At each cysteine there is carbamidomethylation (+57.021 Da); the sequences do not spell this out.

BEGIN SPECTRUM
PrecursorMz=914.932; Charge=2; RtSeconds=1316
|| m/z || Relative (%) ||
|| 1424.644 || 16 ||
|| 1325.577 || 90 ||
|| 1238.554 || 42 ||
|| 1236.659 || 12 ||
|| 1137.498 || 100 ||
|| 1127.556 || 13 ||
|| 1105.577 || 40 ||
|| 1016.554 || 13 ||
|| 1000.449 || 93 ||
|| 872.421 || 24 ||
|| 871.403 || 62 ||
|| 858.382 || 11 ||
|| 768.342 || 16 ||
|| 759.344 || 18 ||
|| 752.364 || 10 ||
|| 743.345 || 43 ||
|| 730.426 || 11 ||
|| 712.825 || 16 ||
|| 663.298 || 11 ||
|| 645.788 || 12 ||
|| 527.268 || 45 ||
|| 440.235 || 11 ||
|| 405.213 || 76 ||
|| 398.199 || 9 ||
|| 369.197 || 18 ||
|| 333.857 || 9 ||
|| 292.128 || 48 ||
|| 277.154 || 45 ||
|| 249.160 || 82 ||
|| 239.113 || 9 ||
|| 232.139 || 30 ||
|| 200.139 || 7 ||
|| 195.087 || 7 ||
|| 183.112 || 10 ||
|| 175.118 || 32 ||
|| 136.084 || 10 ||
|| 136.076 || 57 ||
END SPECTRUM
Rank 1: IYQVSTHEQSESAHGR [possible, 50%] or LYQVSTHEQSESAHGR [possible, 50%]
Leucine and isoleucine cannot be told apart here.
Measured neutral mass: 1827.849 Da
Fragment matches (best match):
Y immonium 136.076
y1 175.118
int(HG) 195.087
y2 232.139
int(TH) 239.113
a2 249.160
b2 277.154
int(YQ) 292.128
y3 369.197
b3 405.213
y4 440.235
y5 527.268
y12(2+) 663.298
y13(2+) 712.825
y7 743.345
y14-17(2+) 768.342
y15(2+) 858.382
y8 871.403
y9 1000.449
y10 1137.498
y11 1238.554
y12 1325.577
y13 1424.644

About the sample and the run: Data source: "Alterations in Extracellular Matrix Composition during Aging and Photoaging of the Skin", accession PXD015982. The sample under study is from Homo sapiens. The study examines how intrinsic aging and photoaging change the proteomic composition of the human dermal extracellular matrix. Skin from six donors in two groups (likely young and aged) was sampled at the hip, the inner arm (sun-protected) and the forearm (sun-exposed). Each sample was split into sequential cellular, soluble ECM and insoluble ECM fractions, which were analysed separately. Sample conditions: material: skin, hip. Proteins were cut into peptides with trypsin. Run on LTQ Orbitrap Velos.